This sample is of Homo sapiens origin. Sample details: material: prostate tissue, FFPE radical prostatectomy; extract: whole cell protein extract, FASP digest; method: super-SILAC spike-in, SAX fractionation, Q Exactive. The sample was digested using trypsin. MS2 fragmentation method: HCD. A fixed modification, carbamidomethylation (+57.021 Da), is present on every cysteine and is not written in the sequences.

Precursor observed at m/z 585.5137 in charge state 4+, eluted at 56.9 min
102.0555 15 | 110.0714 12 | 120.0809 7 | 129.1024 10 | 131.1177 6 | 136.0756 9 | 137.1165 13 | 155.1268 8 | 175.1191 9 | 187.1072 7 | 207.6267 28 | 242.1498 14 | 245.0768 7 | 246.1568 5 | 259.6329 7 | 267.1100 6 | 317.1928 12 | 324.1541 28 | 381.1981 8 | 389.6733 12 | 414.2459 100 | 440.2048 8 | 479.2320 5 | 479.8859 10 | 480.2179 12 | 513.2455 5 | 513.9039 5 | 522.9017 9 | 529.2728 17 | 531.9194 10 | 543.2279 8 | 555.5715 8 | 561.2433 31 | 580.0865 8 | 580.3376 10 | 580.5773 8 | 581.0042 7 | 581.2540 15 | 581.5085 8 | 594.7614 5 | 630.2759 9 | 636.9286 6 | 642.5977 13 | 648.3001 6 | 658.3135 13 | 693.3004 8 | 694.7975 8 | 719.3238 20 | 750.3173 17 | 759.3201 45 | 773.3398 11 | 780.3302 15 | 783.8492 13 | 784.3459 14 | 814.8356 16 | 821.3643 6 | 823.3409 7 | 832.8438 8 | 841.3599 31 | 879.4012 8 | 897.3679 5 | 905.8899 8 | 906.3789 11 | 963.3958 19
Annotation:
175.1191,y1
246.1568,y2
317.1928,y3
414.2459,y4
207.6267,y4²⁺
529.2728,y5
658.3135,y6
773.3398,y7
381.1981,b3
259.6329,b4²⁺
324.1541,b5²⁺
389.6733,b6²⁺
719.3238,b11²⁺
479.8859,b11³⁺
783.8492,b12²⁺
522.9017,b12³⁺
841.3599,b13²⁺
561.2433,b13³⁺
905.8899,b14²⁺
963.3958,b15²⁺
642.5977,b15³⁺
630.2759,b5-NH3
832.8438,b13-NH3²⁺
897.3679,b14-NH3²⁺
581.0042,parent-H2O⁴⁺
581.2540,parent-NH3⁴⁺
245.0768,int. ED
267.1100,int. HE
102.0555,immonium E
110.0714,immonium H
136.0756,immonium Y
480.2179,b11³⁺ 13C
581.5085,parent-NH3⁴⁺ 13C
784.3459,b12²⁺ 13C
Proposed sequence: SRHHEMPREYNEDEDPAAR, 99%
Modified residues: none
Explained intensity: 64%
Cleavages seen: 12 of 18
Precursor neutral mass: 2338.026 Da